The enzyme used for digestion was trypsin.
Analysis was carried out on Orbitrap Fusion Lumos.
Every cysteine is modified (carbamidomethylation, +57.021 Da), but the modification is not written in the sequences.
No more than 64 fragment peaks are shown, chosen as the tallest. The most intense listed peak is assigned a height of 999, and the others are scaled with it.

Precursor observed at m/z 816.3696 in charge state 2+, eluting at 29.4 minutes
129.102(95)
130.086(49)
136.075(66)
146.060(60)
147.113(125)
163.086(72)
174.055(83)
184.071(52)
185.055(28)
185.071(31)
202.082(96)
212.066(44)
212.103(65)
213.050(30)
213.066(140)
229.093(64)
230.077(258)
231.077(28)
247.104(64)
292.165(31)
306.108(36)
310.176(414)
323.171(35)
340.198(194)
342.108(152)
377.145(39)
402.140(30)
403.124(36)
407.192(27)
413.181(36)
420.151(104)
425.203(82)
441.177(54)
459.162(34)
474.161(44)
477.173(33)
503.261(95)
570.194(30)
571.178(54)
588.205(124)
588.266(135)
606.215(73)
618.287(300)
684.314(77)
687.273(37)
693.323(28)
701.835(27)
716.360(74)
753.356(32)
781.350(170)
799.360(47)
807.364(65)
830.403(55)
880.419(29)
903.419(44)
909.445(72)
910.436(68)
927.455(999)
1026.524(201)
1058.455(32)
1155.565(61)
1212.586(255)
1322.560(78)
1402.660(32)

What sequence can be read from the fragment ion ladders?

In neutral form, the 2+ precursor at m/z 816.3696 has a mass of 1630.725 Da.

Stepping through the y ions from the C-terminus, beginning from water plus a proton (19.018):
y1 147.113: +128.095 = K
y2 310.176: +163.063 = Y
y3 425.203: +115.027 = D
y4 588.266: +163.063 = Y
y5 716.360: +128.094 = K
y6 830.403: +114.043 = N
y7 927.455: +97.052 = P
y8 1026.524: +99.069 = V
y9 1155.565: +129.041 = E
y10 1212.586: +57.021 = G
y11 1402.660: +190.074 = W(+3.99)
From the last y ion to the intact peptide (MH+): 229.07 = a gap that may be D + N (this step gives no order)

Series: b; read from: N-terminus; start: a proton (1.007):
b2 230.077: +229.070 = a gap that may be D + N (this step gives no order)
b3 420.151: +190.074 = W(+3.99)
b4 477.173: +57.022 = G
b5 606.215: +129.042 = E
b ion 1322.560: +716.345 = a gap (residues unknown)
How far from the last b ion to MH+ minus water? 291.16 = a gap that may be K + Y (this step gives no order)

From these steps alone: {229.070}W[Trp->Kynurenin]GEVPNKYDYK.

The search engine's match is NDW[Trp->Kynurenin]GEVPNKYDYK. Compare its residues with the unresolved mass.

- ND: calculated 229.070, observed 229.070
Whole peptide: calculated 1630.726 Da, measured 1630.725.

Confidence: fairly confident, 90%
Explained peaks:
y(1)-H2O: 129.102
y(1)-NH3: 130.086
imm. Y: 136.075
y(1): 147.113
a(2): 202.082
b(2)-H2O: 212.066
int(PN): 212.103
b(2)-NH3: 213.050
b(2): 230.077
y(2)-H2O: 292.165
int(DW[Trp->Kynurenin]): 306.108
y(2): 310.176
int(PNK): 340.198
int(W[Trp->Kynurenin]GE): 377.145
b(3)-H2O: 402.140
b(3)-NH3: 403.124
y(3)-H2O: 407.192
b(3): 420.151
y(3): 425.203
b(4)-H2O: 459.162
b(4): 477.173
int(PNKY): 503.261
b(5)-H2O: 588.205
y(4): 588.266
b(5): 606.215
int(PNKYD): 618.287
b(6)-H2O: 687.273
y(11)-NH3++: 693.323
y(11)++: 701.835
y(5): 716.360
int(PNKYDY): 781.350
parent-H2O++: 807.364
y(6): 830.403
y(7)-H2O: 909.445
y(7)-NH3: 910.436
y(7): 927.455
y(8): 1026.524
y(9): 1155.565
y(10): 1212.586
b(11): 1322.560
y(11): 1402.660